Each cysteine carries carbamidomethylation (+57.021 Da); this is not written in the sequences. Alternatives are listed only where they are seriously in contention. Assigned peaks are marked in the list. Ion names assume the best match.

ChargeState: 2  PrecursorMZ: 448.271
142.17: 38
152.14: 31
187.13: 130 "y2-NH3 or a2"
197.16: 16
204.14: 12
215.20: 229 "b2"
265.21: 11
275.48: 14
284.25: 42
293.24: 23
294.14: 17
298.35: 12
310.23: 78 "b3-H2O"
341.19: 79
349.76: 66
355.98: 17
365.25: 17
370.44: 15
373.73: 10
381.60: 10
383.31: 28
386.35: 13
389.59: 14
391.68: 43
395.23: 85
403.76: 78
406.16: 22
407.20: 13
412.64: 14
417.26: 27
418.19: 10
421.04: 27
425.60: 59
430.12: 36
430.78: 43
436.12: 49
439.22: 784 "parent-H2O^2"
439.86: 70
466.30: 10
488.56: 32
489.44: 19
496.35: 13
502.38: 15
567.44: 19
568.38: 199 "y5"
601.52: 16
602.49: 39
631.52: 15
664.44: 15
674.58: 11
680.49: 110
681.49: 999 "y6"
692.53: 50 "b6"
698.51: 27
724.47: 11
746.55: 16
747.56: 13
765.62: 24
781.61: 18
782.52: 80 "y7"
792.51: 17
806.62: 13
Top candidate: LTIDK(+8.01)INA - 99%
Mods: a heavy SILAC label on K5 | Share of listed intensity explained: 63% | Precursor neutral mass: 894.527 Da

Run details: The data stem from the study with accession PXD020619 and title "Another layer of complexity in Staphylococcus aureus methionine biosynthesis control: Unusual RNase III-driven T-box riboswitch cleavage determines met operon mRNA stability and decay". The sample was prepared from Staphylococcus aureus subsp. aureus str. Newman. The proteins had been digested by trypsin. Which fragmentation method? CID. Fragment m/z values are accurate only to about 0.5.